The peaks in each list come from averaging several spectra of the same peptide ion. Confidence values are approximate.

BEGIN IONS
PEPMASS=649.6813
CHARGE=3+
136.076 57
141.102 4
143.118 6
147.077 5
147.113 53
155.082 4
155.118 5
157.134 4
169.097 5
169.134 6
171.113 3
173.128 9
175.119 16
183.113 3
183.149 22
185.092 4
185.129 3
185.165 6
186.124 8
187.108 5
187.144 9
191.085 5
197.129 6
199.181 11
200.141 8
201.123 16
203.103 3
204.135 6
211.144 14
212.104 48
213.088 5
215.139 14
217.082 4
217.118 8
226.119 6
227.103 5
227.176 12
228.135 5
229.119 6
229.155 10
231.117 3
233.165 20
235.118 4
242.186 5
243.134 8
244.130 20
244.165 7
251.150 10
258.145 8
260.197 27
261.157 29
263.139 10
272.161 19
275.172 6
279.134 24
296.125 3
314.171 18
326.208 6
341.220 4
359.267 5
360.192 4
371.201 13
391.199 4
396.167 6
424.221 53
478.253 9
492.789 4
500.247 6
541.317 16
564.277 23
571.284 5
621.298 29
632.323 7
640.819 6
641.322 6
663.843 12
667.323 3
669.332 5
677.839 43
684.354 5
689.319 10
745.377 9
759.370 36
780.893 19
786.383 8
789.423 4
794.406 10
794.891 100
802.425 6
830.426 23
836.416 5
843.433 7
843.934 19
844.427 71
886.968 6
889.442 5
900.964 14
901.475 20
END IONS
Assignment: RVDEALRDGDNIYAVIK
ID confidence: 99%
Not ruled out: none close
Share of listed intensity explained: 45%
Ions assigned:
y_1	147.113
y_2	260.197
y_3	359.267
b_3	371.201
b_4	500.247
b_5	571.284
b_8++	478.253
b_10++	564.277
b_11++	621.298
b_12++	677.839
b_13++	759.370
b_14++	794.891
b_15++	844.427
b_16++	900.964
y_2-H2O	242.186
y_16-H2O++	886.968
b_12-NH3++	669.332
b_14-NH3++	786.383
internal AV-CO	143.118
internal AL-CO	157.134
internal AV	171.113
internal AL	185.129
internal NI-CO	200.141
internal NI	228.135
internal EAL	314.171
internal NIY	391.199
immonium Y	136.076
b_16++ M+1	901.475

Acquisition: The sample is from Escherichia coli. These are HCD spectra.